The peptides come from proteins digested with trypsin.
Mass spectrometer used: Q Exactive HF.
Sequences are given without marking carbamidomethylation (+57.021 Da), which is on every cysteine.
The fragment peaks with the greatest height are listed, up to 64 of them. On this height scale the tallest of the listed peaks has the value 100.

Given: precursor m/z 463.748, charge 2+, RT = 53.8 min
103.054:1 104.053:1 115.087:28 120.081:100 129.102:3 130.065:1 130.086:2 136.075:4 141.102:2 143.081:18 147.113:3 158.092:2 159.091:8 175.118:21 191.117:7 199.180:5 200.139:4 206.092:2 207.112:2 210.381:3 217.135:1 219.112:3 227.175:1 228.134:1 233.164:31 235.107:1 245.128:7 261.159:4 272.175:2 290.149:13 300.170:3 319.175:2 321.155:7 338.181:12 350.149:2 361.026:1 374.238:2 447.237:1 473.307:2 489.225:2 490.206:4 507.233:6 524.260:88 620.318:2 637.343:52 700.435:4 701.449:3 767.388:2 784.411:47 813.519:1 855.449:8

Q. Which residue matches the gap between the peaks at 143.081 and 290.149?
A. Measured gap 147.068 versus residue mass 147.068: a match to phenylalanine (F).

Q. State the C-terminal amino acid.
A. Arginine, R.

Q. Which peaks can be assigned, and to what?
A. 175.12 [y(1)], 338.18 [y(2)], 524.26 [y(3)], 637.34 [y(4)], 319.18 [y(4)²⁺], 784.41 [y(5)], 855.45 [y(6)], 143.08 [b(2)], 290.15 [b(3)], 158.09 [y(1)-NH3], 321.16 [y(2)-NH3], 507.23 [y(3)-NH3], 620.32 [y(4)-NH3], 767.39 [y(5)-NH3], 115.09 [a(2)], 191.12 [int. AF-CO], 219.11 [int. AF], 233.16 [int. FI-CO], 261.16 [int. FI], 272.18 [int. IW-CO], 300.17 [int. IW], 350.15 [int. WY], 447.24 [int. FIW], 120.08 [Imm-F], 136.08 [Imm-Y], 159.09 [Imm-W]

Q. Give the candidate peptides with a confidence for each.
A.
1. AAFIWYR (0.99)